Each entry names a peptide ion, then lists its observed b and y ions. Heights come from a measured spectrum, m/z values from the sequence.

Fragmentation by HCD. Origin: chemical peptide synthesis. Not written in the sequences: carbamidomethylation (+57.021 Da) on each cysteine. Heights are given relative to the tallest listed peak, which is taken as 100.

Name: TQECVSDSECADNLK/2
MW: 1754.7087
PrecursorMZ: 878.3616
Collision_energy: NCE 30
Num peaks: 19
147.113 8 y1
230.114 98 b2
260.197 7 y2
359.156 43 b3
374.240 22 y3
489.267 15 y4
519.187 21 b4
560.304 16 y5
618.255 7 b5
619.272 3 y11++
705.287 2 b6
720.334 20 y6
849.377 11 y7
936.409 32 y8
1051.436 24 y9
1138.468 100 y10
1237.536 31 y11
1397.567 26 y12
1526.610 23 y13

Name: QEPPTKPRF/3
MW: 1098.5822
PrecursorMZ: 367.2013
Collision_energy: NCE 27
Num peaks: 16
166.086 4 y1
210.124 3 y3++
258.108 2 b2
274.171 1 y4++
322.187 1 y2
324.695 2 y5++
355.161 1 b3
373.221 50 y6++
419.240 49 y3
421.748 100 y7++
467.759 1 b8++
486.269 1 y8++
547.335 11 y4
648.383 13 y5
745.436 25 y6
842.488 2 y7

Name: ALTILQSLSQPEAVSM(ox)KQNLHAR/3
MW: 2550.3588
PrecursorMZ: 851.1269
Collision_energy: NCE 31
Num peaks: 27
175.119 22 y1
185.128 49 b2
246.156 17 y2
286.176 100 b3
383.215 22 y3
399.260 48 b4
496.299 5 y4
512.344 14 b5
550.785 3 y9++
600.319 6 y10++
610.342 14 y5
635.838 8 y11++
727.435 5 b7
738.401 18 y6
748.886 73 y13++
812.915 7 y14++
856.431 33 y15++
866.495 12 y7
912.973 19 y16++
956.489 40 y17++
1013.531 13 y8
1020.518 27 y18++
1077.060 23 y19++
1100.563 23 y9
1199.631 5 y10
1270.668 8 y11
1496.764 31 y13

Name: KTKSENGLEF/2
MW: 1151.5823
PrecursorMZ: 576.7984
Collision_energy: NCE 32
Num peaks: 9
166.086 91 y1
230.150 21 b2
295.129 15 y2
494.259 35 b9++
574.320 9 b5
745.384 27 b7
858.468 100 b8
987.511 48 b9
1024.495 11 y9

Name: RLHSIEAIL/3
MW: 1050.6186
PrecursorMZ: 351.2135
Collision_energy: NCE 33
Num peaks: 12
132.102 91 y1
204.129 23 b3++
247.645 58 b4++
270.192 11 b2
304.187 15 b5++
368.709 53 b6++
404.227 9 b7++
407.251 33 b3
494.283 83 b4
607.367 28 b5
736.410 100 b6
807.447 33 b7

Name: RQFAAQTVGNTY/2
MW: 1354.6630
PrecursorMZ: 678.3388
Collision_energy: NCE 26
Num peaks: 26
182.081 9 y1
283.129 39 y2
285.167 4 b2
351.688 2 b6++
397.172 4 y3
402.212 9 b7++
432.235 5 b3
451.746 3 b8++
454.193 6 y4
480.257 5 b9++
503.272 13 b4
537.278 4 b10++
553.262 7 y5
574.310 19 b5
587.802 89 b11++
654.309 7 y6
702.368 39 b6
782.368 3 y7
803.416 37 b7
853.405 1 y8
902.484 100 b8
924.442 1 y9
959.506 40 b9
1071.510 1 y10
1073.549 39 b10
1174.596 5 b11

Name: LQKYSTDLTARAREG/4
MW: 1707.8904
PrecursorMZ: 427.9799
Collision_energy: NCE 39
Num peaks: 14
242.150 9 b2
330.177 8 y9+++
330.183 8 y6++
361.183 3 y3
370.245 2 b3
380.707 17 y7++
432.220 14 y4
437.249 100 y8++
494.762 35 y9++
545.286 27 y10++
545.293 27 b14+++
588.802 70 y11++
670.334 75 y12++
734.381 4 y13++

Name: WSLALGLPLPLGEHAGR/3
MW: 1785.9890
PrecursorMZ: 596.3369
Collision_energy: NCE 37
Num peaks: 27
175.119 3 y1
220.622 2 y4++
232.140 4 y2
274.119 13 b2
285.143 1 y5++
303.178 5 y3
313.654 3 y6++
370.196 11 y7++
387.203 5 b3
418.722 70 y8++
440.236 18 y4
458.240 4 b4
475.264 4 y9++
523.791 6 y10++
569.279 4 y5
571.324 1 b5
580.333 1 y11++
626.300 38 y6
628.345 3 b6
739.385 15 y7
741.429 3 b7
836.437 100 y8
949.521 8 y9
1046.574 50 y10
1159.658 1 y11
1216.680 4 y12
1329.764 1 y13